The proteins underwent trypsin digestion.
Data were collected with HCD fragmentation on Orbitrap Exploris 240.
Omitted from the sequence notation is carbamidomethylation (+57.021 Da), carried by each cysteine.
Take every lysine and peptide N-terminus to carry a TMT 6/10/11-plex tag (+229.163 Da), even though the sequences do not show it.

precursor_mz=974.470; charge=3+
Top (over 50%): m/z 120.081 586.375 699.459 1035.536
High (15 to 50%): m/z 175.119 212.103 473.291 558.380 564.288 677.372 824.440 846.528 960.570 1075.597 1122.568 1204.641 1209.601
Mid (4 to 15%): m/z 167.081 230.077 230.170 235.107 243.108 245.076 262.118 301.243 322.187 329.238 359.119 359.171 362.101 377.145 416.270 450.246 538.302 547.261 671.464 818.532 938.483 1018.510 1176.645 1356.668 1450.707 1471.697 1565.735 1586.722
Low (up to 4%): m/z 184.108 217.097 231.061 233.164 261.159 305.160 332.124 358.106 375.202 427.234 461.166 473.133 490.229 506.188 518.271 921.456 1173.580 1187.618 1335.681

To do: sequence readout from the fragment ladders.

The precursor has m/z 974.470 and charge 3+, which gives a neutral mass of 2920.388 Da.

y ions in order from the C-terminus, measured from water plus a proton (19.018):
y1 175.119: +156.101 = R
y2 322.187: +147.068 = F
y3 450.246: +128.059 = Q
y4 564.288: +114.042 = N
y5 677.372: +113.084 = L/I
y6 824.440: +147.068 = F
y7 938.483: +114.043 = N
y8 1035.536: +97.053 = P
y9 1122.568: +87.032 = S
y10 1209.601: +87.033 = S
y11 1356.668: +147.067 = F
y12 1471.697: +115.029 = D
y13 1586.722: +115.025 = D
Last y ion to whole peptide (MH+): 1334.67 = a gap, left open

b ions: N-terminus first, starting mass one proton (1.007):
b1 329.238: +328.231 = V with the terminal +229.16
b2 416.270: +87.032 = S
b3 473.291: +57.021 = G
b4 586.375: +113.084 = L/I
b5 699.459: +113.084 = L/I
b6 846.528: +147.069 = F
b7 960.570: +114.042 = N
b8 1075.597: +115.027 = D
b9 1204.641: +129.044 = E
b10 1335.681: +131.040 = M
b11 1450.707: +115.026 = D
b12 1565.735: +115.028 = D

Peptide match VSGILFNDEMDDFSSPNFINQFR; calc. mass 2920.390 Da. The ladders do not distinguish L from I.

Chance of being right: 0.99
Fragment matches: 175.119 = y1 | 322.187 = y2 | 450.246 = y3 | 564.288 = y4 | 677.372 = y5 | 824.440 = y6 | 938.483 = y7 | 1035.536 = y8 | 518.271 = y8(2+) | 1122.568 = y9 | 1209.601 = y10 | 1356.668 = y11 | 1471.697 = y12 | 1586.722 = y13 | 329.238 = b1 | 416.270 = b2 | 473.291 = b3 | 586.375 = b4 | 699.459 = b5 | 846.528 = b6 | 960.570 = b7 | 1075.597 = b8 | 1204.641 = b9 | 1335.681 = b10 | 1450.707 = b11 | 1565.735 = b12 | 305.160 = y2-NH3 | 547.261 = y4-NH3 | 921.456 = y7-NH3 | 1018.510 = y8-NH3 | 1187.618 = b9-NH3 | 301.243 = a1 | 558.380 = a4 | 671.464 = a5 | 818.532 = a6 | 1176.645 = a9 | 184.108 = int. PN-CO | 212.103 = int. PN | 217.097 = int. FS-H2O | 230.077 = int. ND | 231.061 = int. DD | 233.164 = int. LF-CO | 235.107 = int. FS | 243.108 = int. NQ | 245.076 = int. DE | 261.159 = int. LF | 262.118 = int. FN | 359.119 = int. NDE | 359.171 = int. PNF | 362.101 = int. MDD | 375.202 = int. LFN | 377.145 = int. FND | 490.229 = int. LFND | 506.188 = int. FNDE | 120.081 = imm. F | 230.170 = cleaved tag